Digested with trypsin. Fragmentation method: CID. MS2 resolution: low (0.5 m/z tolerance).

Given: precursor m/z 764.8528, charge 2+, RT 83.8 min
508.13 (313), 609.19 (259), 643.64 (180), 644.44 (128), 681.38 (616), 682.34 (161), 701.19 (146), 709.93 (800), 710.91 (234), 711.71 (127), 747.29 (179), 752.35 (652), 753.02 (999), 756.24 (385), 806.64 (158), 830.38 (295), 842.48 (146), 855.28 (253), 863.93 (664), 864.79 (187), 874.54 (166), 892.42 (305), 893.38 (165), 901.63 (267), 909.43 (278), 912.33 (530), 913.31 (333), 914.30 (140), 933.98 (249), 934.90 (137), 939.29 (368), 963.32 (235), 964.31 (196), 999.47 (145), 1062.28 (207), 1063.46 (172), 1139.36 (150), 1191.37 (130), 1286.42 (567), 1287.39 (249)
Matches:
  IEFDDFEECLLR (prob. 45%)
Observed mass: 1527.691 Da
Fragment assignments:
parent-18(2+) 756.24
y7 909.43
y9 1139.36
y10 1286.42
y10 13C 1287.39